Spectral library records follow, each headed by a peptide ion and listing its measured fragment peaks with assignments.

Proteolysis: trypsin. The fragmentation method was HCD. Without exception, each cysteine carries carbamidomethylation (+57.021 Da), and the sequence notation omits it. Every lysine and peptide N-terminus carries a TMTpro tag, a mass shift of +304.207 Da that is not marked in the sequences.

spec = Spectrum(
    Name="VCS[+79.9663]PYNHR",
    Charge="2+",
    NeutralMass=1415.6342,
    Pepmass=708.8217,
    ms2={110.071: (51, "imm. H"), 175.118: (140, "y1"), 230.169: 49, 252.144: 15, 295.150: 16, 305.213: (36, "whole tag"), 312.176: (76, "y2"), 323.223: 25, 376.286: (51, "a1"), 404.281: (115, "b1"), 409.192: (21, "y3-NH3"), 426.218: (43, "y3"), 542.323: 28, 564.311: (31, "b2"), 605.815: 17, 614.328: 201, 626.301: 19, 629.817: 26, 633.331: (250, "b3-H3PO4"), 638.822: 43, 645.835: 15, 650.827: 67, 651.320: 66, 659.832: (999, "prec-H3PO4(2+)"), 668.323: 26, 668.838: 720, 669.305: (36, "y5-NH3"), 676.020: 18, 686.333: (454, "y5"), 699.816: (31, "prec-H2O(2+)"), 700.308: (34, "prec-NH3(2+)"), 755.354: (25, "y6-H3PO4"), 824.375: 22, 831.409: 19, 915.383: (48, "y7-H3PO4"), 916.478: 15, 933.394: 23, 1007.487: (24, "b6-H3PO4"), 1025.498: 26, 1069.522: 20, 1070.524: 25, 1071.525: 31, 1072.531: 57, 1089.494: 28, 1143.510: 17, 1144.532: 19, 1145.517: 25, 1146.516: 41, 1157.521: 35, 1158.524: 35, 1160.530: 78, 1161.531: 84, 1162.535: 111, 1163.539: 193, 1175.529: 17, 1177.532: 15, 1178.540: 39, 1180.545: 58, 1181.550: 93, 1190.530: 15, 1192.535: 20, 1244.495: 17, 1260.510: 20, 1261.515: 35}
)
Certainty: 99%